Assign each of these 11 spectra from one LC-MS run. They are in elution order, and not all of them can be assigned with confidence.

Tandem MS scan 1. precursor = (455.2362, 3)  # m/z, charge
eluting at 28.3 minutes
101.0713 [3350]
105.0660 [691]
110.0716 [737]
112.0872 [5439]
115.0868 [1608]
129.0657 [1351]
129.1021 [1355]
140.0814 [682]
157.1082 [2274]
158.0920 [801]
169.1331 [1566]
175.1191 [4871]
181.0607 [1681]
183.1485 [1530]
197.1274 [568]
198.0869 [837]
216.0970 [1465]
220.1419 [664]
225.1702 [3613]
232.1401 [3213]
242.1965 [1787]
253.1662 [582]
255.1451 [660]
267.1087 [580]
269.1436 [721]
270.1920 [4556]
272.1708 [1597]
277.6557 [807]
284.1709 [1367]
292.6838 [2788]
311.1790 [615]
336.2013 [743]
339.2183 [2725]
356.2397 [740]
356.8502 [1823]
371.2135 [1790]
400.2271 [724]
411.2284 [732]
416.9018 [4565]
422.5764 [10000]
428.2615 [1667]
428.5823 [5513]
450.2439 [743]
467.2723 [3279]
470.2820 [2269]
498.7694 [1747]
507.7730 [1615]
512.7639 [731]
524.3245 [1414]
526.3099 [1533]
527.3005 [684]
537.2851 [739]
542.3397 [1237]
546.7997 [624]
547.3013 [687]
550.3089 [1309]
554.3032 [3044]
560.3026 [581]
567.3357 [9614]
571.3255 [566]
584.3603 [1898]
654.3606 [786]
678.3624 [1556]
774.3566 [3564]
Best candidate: RIS(+79.97)QSQPVRGR (95%)
Mods: phosphorylation on S3
Mass error: -1.0 ppm
Protein's organism: Homo sapiens
Residues whose order the peaks leave open: R1-I2, S3-Q4, S5-Q6, P7-R9
Ion assignments:
* 175.1191 = y(1)
* 232.1401 = y(2)
* 584.3603 = y(5)
* 292.6838 = y(5)(2+)
* 400.2271 = y(7)(2+)
* 270.1920 = b(2)
* 157.1082 = y(1)-18
* 158.0920 = y(1)-17
* 371.2135 = y(3)-17
* 470.2820 = y(4)-17
* 567.3357 = y(5)-17
* 284.1709 = y(5)-17(2+)
* 498.7694 = y(9)-98(2+)
* 253.1662 = b(2)-17
* 467.2723 = b(4)-98
* 554.3032 = b(5)-98
* 277.6557 = b(5)-98(2+)
* 242.1965 = a(2)
* 422.5764 = precursor-98(3+)
* 169.1331 = internal PV-28
* 197.1274 = internal PV
* 198.0869 = internal QS-18
* 216.0970 = internal QS
* 101.0713 = immonium Q
* 112.0872 = immonium R-17

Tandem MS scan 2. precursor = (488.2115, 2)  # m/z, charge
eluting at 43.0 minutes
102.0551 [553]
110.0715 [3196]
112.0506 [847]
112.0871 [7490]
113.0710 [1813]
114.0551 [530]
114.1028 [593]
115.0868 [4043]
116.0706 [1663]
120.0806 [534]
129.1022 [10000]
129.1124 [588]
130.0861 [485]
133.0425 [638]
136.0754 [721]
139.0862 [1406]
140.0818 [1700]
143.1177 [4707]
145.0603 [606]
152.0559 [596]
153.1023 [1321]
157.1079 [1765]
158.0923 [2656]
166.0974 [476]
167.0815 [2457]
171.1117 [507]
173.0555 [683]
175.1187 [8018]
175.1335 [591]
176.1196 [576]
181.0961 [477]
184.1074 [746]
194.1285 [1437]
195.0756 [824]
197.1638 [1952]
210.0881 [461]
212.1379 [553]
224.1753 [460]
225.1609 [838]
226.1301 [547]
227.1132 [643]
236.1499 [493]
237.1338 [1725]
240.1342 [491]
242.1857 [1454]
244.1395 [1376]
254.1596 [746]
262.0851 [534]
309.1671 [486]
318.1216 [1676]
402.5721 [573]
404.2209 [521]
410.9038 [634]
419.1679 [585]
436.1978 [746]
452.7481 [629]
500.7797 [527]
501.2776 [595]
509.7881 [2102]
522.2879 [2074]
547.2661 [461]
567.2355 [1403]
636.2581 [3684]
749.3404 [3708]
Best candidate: KLS(+79.97)MTC(+57.02)R (99%)
Mods: phosphorylation on S3 and carbamidomethylation on C6
Mass error: +0.6 ppm
Protein's organism: Homo sapiens
Residues whose order the peaks leave open: K1-L2, T5-C6
Ion assignments:
* 175.1187 = y(1)
* 436.1978 = y(3)
* 567.2355 = y(4)
* 242.1857 = b(2)
* 157.1079 = y(1)-18
* 158.0923 = y(1)-17
* 318.1216 = y(2)-17
* 419.1679 = y(3)-17
* 636.2581 = y(5)-98
* 749.3404 = y(6)-98
* 224.1753 = b(2)-18
* 225.1609 = b(2)-17
* 112.0871 = immonium R-17
* 129.1124 = immonium R
* 133.0425 = immonium C(cam)

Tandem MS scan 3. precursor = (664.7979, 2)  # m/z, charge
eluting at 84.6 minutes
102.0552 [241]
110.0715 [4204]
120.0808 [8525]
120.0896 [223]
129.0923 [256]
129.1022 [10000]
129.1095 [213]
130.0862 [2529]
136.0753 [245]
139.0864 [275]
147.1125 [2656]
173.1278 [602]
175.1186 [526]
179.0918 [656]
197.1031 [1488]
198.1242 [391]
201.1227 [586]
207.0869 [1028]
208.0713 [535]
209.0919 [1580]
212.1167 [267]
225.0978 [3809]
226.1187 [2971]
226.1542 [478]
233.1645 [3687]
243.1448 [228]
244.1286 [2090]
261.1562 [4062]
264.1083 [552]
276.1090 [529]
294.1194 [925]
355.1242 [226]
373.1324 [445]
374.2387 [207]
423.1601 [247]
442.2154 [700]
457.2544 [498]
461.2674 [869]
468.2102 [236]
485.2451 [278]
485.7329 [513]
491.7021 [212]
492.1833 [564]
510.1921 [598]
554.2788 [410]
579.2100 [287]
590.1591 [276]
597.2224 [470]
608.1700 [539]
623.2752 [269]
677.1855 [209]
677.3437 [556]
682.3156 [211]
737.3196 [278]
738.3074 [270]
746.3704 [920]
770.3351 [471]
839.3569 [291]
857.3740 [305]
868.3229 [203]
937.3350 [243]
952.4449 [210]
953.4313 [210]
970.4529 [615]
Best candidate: FLSHS(+79.97)TDSLNK (98%)
Mods: phosphorylation on S5
Mass error: +0.2 ppm
Protein's organism: Homo sapiens
Residues whose order the peaks leave open: F1-L2, S3-H4, T6-D7, L9-N10
Ion assignments:
* 147.1125 = y(1)
* 374.2387 = y(3)
* 461.2674 = y(4)
* 677.3437 = y(6)
* 261.1562 = b(2)
* 485.2451 = b(4)
* 868.3229 = b(7)
* 129.1022 = y(1)-18
* 130.0862 = y(1)-17
* 244.1286 = y(2)-17
* 746.3704 = y(7)-98
* 442.2154 = y(8)-98(2+)
* 243.1448 = b(2)-18
* 554.2788 = b(5)-98
* 770.3351 = b(7)-98
* 857.3740 = b(8)-98
* 937.3350 = b(8)-18
* 970.4529 = b(9)-98
* 485.7329 = b(9)-98(2+)
* 233.1645 = a(2)
* 457.2544 = a(4)
* 173.1278 = internal LS-28
* 197.1031 = internal SH-28
* 201.1227 = internal LS
* 207.0869 = internal SH-18
* 225.0978 = internal SH
* 110.0715 = immonium H
* 120.0808 = immonium F

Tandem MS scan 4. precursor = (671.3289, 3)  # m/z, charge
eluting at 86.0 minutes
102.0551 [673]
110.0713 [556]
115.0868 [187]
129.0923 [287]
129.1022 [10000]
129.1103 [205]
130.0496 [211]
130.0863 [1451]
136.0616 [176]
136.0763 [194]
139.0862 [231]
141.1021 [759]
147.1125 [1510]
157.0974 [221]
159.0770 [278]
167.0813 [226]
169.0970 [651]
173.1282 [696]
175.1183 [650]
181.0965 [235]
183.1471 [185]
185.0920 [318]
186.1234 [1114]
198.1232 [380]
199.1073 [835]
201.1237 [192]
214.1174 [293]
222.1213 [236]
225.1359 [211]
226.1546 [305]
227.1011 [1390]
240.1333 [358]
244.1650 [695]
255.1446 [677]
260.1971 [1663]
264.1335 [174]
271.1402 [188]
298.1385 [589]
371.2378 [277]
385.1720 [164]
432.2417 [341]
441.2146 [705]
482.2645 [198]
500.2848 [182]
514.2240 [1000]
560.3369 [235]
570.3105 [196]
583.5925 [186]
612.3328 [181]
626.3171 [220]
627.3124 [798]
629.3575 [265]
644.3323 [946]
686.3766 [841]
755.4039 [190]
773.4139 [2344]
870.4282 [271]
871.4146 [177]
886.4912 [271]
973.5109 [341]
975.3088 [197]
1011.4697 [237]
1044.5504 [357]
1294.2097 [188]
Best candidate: GKGGVTGSPEASISGS(+79.97)KGDLK (95%); GKGGVTGSPEASIS(+79.97)GSKGDLK (5%)
Mods: phosphorylation on S16
Mass error: +1.3 ppm
Protein's organism: Homo sapiens
Residues whose order the peaks leave open: G1-K2, G3-T6, G7-S8, P9-E10, A11-S16, G18-D19
Ion assignments for the first candidate:
* 147.1125 = y(1)
* 260.1971 = y(2)
* 432.2417 = y(4)
* 560.3369 = y(5)
* 186.1234 = b(2)
* 500.2848 = b(6)
* 644.3323 = b(8)
* 870.4282 = b(10)
* 129.1022 = y(1)-18
* 130.0863 = y(1)-17
* 629.3575 = y(6)-98
* 686.3766 = y(7)-98
* 773.4139 = y(8)-98
* 886.4912 = y(9)-98
* 1044.5504 = y(11)-98
* 169.0970 = b(2)-17
* 225.1359 = b(3)-18
* 482.2645 = b(6)-18
* 626.3171 = b(8)-18
* 627.3124 = b(8)-17
* 1011.4697 = b(12)-17
* 214.1174 = internal GGV
* 298.1385 = internal PEA
* 385.1720 = internal SPEA
* 102.0551 = immonium E

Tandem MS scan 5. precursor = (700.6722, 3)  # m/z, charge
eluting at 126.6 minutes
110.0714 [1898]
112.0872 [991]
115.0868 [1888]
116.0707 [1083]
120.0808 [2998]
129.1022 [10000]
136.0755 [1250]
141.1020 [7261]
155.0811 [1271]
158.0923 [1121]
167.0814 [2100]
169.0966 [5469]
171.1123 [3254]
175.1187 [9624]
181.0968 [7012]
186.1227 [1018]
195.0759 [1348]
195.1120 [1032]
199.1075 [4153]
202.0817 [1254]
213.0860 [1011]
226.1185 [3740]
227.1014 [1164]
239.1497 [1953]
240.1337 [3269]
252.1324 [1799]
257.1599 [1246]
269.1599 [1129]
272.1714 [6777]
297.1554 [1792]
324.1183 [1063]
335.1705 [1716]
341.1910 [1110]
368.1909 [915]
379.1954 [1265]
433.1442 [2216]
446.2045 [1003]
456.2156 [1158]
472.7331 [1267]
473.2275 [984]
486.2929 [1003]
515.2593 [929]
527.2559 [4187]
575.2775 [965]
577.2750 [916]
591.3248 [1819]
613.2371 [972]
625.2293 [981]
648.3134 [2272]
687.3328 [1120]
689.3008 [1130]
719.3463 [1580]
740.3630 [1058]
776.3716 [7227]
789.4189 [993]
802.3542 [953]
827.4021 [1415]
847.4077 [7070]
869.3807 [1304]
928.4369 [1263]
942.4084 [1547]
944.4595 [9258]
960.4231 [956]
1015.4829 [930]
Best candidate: KQPS(+79.97)PAPTPTAPAGAAC(+57.02)LER (98%)
Mods: phosphorylation on S4 and carbamidomethylation on C17
Mass error: +3.7 ppm
Protein's organism: Homo sapiens
Residues whose order the peaks leave open: K1-Q2, P3-A6, P7-A11, C17-E19
Ion assignments:
* 175.1187 = y(1)
* 577.2750 = y(4)
* 648.3134 = y(5)
* 719.3463 = y(6)
* 776.3716 = y(7)
* 847.4077 = y(8)
* 944.4595 = y(9)
* 472.7331 = y(9)(2+)
* 257.1599 = b(2)
* 689.3008 = b(6)
* 158.0923 = y(1)-17
* 239.1497 = b(2)-18
* 240.1337 = b(2)-17
* 120.0808 = b(2)-18(2+)
* 169.0966 = b(3)-17(2+)
* 591.3248 = b(6)-98
* 789.4189 = b(8)-98
* 226.1185 = internal PAG
* 297.1554 = internal APAG
* 368.1909 = internal PAGAA
* 433.1442 = internal PS(+79.97)PA
* 112.0872 = immonium R-17

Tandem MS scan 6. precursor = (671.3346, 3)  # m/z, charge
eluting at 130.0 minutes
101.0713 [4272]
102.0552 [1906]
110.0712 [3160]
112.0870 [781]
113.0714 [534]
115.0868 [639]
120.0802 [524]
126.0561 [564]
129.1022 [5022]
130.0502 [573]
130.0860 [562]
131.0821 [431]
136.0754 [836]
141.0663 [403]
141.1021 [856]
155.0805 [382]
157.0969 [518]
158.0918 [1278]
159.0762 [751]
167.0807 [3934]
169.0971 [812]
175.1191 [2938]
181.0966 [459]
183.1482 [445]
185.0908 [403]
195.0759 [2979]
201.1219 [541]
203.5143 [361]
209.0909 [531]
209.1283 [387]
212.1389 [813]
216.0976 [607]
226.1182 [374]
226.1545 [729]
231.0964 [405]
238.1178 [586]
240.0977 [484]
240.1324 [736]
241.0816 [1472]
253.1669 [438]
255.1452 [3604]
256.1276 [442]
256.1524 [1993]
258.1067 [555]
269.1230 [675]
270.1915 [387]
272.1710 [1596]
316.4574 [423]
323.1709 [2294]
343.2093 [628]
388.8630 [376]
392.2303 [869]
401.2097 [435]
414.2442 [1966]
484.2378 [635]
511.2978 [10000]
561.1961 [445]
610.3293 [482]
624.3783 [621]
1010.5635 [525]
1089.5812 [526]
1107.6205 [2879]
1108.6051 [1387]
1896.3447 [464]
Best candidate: ASQEPS(+79.97)PKPGTEVIPAAPR (95%)
Mods: phosphorylation on S6
Mass error: +2.2 ppm
Protein's organism: Homo sapiens
Residues whose order the peaks leave open: A1-S2, Q3-K8, G10-V13
Ion assignments:
* 175.1191 = y(1)
* 272.1710 = y(2)
* 343.2093 = y(3)
* 414.2442 = y(4)
* 511.2978 = y(5)
* 256.1524 = y(5)(2+)
* 624.3783 = y(6)
* 1010.5635 = y(10)
* 1107.6205 = y(11)
* 159.0762 = b(2)
* 158.0918 = y(1)-17
* 255.1452 = y(2)-17
* 141.0663 = b(2)-18
* 269.1230 = b(3)-18
* 131.0821 = a(2)
* 238.1178 = internal PGT-18
* 240.1324 = internal PAA
* 256.1276 = internal PGT
* 484.2378 = internal PGTEV
* 101.0713 = immonium Q
* 102.0552 = immonium E
* 112.0870 = immonium R-17

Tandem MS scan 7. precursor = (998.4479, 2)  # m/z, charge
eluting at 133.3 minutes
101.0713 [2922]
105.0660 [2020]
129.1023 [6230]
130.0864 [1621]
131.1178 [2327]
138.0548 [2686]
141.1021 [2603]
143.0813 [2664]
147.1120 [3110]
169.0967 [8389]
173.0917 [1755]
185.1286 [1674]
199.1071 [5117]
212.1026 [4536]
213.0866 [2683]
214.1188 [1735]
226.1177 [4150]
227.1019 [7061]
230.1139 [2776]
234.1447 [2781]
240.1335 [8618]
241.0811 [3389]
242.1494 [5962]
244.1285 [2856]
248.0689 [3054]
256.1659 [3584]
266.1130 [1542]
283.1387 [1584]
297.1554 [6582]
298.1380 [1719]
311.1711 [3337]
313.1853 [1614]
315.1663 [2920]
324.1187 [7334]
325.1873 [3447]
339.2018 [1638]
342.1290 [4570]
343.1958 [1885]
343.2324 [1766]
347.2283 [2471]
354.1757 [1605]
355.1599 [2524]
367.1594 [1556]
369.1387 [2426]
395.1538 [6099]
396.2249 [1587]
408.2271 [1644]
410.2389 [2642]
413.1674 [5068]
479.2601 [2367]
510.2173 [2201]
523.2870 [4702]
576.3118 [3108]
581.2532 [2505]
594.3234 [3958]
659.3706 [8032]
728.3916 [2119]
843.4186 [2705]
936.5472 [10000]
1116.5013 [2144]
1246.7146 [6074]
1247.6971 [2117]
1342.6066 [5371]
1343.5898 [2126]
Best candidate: AALQTAPESADDS(+79.97)PSQLSK (98%)
Mods: phosphorylation on S13
Mass error: -1.1 ppm
Protein's organism: Homo sapiens
Residues whose order the peaks leave open: Q4-S13, P14-Q16
Ion assignments:
* 147.1120 = y(1)
* 234.1447 = y(2)
* 347.2283 = y(3)
* 659.3706 = y(6)
* 143.0813 = b(2)
* 256.1659 = b(3)
* 129.1023 = y(1)-18
* 130.0864 = y(1)-17
* 728.3916 = y(7)-98
* 843.4186 = y(8)-98
* 1342.6066 = y(13)-98
* 101.0713 = immonium Q

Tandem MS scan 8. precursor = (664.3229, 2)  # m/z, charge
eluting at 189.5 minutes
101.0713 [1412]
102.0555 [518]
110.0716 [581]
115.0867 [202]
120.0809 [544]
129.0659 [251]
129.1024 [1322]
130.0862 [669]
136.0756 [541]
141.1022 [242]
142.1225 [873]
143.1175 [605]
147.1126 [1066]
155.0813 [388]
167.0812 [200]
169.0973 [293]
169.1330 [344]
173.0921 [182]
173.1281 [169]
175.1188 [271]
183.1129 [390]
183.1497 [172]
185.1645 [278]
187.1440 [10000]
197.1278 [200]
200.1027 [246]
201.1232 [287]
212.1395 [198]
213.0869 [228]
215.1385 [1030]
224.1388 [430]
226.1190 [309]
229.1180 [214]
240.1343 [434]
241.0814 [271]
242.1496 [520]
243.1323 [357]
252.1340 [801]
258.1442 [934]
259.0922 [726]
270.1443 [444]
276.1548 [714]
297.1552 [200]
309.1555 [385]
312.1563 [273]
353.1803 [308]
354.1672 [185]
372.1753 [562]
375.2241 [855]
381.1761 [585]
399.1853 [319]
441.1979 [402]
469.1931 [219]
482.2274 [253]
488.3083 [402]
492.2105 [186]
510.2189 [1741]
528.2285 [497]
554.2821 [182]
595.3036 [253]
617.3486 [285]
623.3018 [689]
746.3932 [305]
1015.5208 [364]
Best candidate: TIS(+79.97)SLEEIVEK (50%); TISS(+79.97)LEEIVEK (45%)
Protein's organism: Homo sapiens
Ion assignments for the first candidate:
* 147.1126 = y(1)
* 276.1548 = y(2)
* 375.2241 = y(3)
* 488.3083 = y(4)
* 617.3486 = y(5)
* 746.3932 = y(6)
* 215.1385 = b(2)
* 129.1024 = y(1)-18
* 130.0862 = y(1)-17
* 258.1442 = y(2)-18
* 1015.5208 = y(9)-98
* 197.1278 = b(2)-18
* 187.1440 = a(2)
* 173.1281 = internal SL-28
* 183.1129 = internal SL-18
* 201.1232 = internal SL
* 229.1180 = internal VE
* 241.0814 = internal EE-18
* 243.1323 = internal LE
* 259.0922 = internal EE
* 354.1672 = internal LEE-18
* 372.1753 = internal LEE
* 102.0555 = immonium E

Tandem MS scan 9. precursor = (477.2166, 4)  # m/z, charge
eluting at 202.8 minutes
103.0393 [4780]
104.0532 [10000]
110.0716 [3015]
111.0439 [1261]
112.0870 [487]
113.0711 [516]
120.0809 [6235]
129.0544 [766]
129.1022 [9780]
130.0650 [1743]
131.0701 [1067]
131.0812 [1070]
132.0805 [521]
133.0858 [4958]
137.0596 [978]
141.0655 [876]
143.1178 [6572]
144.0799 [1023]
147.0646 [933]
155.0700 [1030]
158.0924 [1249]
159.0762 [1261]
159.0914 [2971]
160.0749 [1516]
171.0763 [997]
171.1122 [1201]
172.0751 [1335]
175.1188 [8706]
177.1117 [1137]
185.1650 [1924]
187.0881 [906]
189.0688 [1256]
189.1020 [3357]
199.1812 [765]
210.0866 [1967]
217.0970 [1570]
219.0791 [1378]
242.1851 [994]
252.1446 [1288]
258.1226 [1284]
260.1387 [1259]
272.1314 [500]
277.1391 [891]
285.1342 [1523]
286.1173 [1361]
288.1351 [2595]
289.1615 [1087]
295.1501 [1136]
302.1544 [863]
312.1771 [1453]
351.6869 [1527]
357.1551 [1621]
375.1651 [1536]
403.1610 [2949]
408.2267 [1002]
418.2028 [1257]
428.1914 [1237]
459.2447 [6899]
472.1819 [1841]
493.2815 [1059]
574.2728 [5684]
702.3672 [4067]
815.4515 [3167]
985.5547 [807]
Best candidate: ASS(+79.97)FADMMGILKDFHR (85%); AS(+79.97)SFADMMGILKDFHR (10%)
Mods: phosphorylation on S3
Mass error: +3.1 ppm
Protein's organism: Homo sapiens
Residues whose order the peaks leave open: A1-S2, S3-M8, G9-I10
Ion assignments for the first candidate:
* 175.1188 = y(1)
* 312.1771 = y(2)
* 459.2447 = y(3)
* 574.2728 = y(4)
* 702.3672 = y(5)
* 351.6869 = y(5)(2+)
* 815.4515 = y(6)
* 408.2267 = y(6)(2+)
* 985.5547 = y(8)
* 493.2815 = y(8)(2+)
* 159.0762 = b(2)
* 158.0924 = y(1)-17
* 295.1501 = y(2)-17
* 141.0655 = b(2)-18
* 375.1651 = b(4)-98
* 131.0812 = a(2)
* 143.1178 = internal GI-28
* 171.1122 = internal GI
* 189.0688 = internal MG
* 242.1851 = internal LK
* 285.1342 = internal FH
* 302.1544 = internal MGI
* 104.0532 = immonium M
* 110.0716 = immonium H
* 112.0870 = immonium R-17
* 120.0809 = immonium F

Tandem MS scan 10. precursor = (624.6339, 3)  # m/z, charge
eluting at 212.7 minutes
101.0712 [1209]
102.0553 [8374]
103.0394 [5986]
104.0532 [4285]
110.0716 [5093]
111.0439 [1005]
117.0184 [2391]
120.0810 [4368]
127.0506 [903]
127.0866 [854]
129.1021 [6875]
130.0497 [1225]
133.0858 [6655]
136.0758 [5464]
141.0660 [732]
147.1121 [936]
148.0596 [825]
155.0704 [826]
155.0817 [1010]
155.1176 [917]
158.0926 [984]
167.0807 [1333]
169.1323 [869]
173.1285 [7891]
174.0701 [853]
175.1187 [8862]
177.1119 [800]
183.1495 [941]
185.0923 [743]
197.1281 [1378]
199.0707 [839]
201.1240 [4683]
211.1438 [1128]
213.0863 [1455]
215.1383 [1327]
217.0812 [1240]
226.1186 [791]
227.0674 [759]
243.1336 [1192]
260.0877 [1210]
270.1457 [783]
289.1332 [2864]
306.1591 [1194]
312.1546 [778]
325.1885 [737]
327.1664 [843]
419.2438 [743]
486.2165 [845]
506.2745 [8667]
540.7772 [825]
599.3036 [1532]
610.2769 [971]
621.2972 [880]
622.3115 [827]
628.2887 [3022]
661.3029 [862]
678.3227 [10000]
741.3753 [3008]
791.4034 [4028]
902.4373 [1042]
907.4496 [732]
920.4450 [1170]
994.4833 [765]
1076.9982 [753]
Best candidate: AALS(+79.97)SSELLELGDSLMR (50%); AALSSS(+79.97)ELLELGDSLMR (25%); AALSS(+79.97)SELLELGDSLMR (25%)
Protein's organism: Homo sapiens
Ion assignments for the first candidate:
* 175.1187 = y(1)
* 306.1591 = y(2)
* 419.2438 = y(3)
* 506.2745 = y(4)
* 621.2972 = y(5)
* 678.3227 = y(6)
* 791.4034 = y(7)
* 920.4450 = y(8)
* 158.0926 = y(1)-17
* 289.1332 = y(2)-17
* 661.3029 = y(6)-17
* 902.4373 = y(8)-18
* 325.1885 = b(4)-98
* 628.2887 = b(7)-98
* 741.3753 = b(8)-98
* 260.0877 = internal GDS
* 102.0553 = immonium E
* 104.0532 = immonium M

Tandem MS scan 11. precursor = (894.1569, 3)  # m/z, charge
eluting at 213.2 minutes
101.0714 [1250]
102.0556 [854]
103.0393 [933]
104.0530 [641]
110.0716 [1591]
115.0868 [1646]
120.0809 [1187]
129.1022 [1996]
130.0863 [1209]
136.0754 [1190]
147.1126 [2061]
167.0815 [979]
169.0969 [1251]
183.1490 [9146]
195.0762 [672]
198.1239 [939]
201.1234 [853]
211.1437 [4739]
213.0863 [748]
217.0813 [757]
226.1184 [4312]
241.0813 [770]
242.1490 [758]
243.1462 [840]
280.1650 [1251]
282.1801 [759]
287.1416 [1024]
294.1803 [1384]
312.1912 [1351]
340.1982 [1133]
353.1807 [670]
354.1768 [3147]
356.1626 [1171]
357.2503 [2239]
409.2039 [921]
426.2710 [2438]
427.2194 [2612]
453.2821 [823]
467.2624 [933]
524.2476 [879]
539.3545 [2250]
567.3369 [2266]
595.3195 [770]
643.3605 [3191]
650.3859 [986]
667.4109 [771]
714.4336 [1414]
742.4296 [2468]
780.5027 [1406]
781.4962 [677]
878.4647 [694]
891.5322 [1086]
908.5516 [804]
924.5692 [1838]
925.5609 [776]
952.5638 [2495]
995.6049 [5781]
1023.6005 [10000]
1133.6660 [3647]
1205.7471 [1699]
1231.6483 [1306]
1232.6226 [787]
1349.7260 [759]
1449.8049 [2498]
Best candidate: (+42.01)-MLSLRVPLAPITDPQQLQLS(+79.97)PLK (99%)
Mods: acetylation on the N-terminus and phosphorylation on S20
Mass error: +2.0 ppm
Protein's organism: Homo sapiens
Residues whose order the peaks leave open: M1-L2, S3-R5, P7-L8, P10-D13, P14-Q16, L17-L19, P21-L22
Ion assignments:
* 147.1126 = y(1)
* 357.2503 = y(3)
* 524.2476 = y(4)
* 878.4647 = y(7)
* 1231.6483 = y(10)
* 287.1416 = b(2)
* 643.3605 = b(5)
* 742.4296 = b(6)
* 952.5638 = b(8)
* 1023.6005 = b(9)
* 1449.8049 = b(13)
* 129.1022 = y(1)-18
* 130.0863 = y(1)-17
* 426.2710 = y(4)-98
* 539.3545 = y(5)-98
* 667.4109 = y(6)-98
* 780.5027 = y(7)-98
* 908.5516 = y(8)-98
* 1133.6660 = y(10)-98
* 567.3369 = y(10)-98(2+)
* 1349.7260 = y(12)-98
* 356.1626 = b(3)-18
* 714.4336 = a(6)
* 924.5692 = a(8)
* 995.6049 = a(9)
* 169.0969 = internal AP
* 183.1490 = internal PL-28
* 198.1239 = internal PQ-28
* 201.1234 = internal LS
* 211.1437 = internal PL
* 213.0863 = internal DP
* 217.0813 = internal TD
* 226.1184 = internal PQ
* 242.1490 = internal QL
* 282.1801 = internal PLA
* 294.1803 = internal PIT-18
* 312.1912 = internal PIT
* 354.1768 = internal PQQ
* 427.2194 = internal PITD
* 467.2624 = internal PQQL
* 595.3195 = internal PQQLQ
* 101.0714 = immonium Q
* 104.0530 = immonium M

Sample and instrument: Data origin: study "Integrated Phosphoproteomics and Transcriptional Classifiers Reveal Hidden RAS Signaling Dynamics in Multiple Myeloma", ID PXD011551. The sample derives from Homo sapiens. The digestion used trypsin. The measurements used Q Exactive Plus as the mass spectrometer and HCD for fragmentation.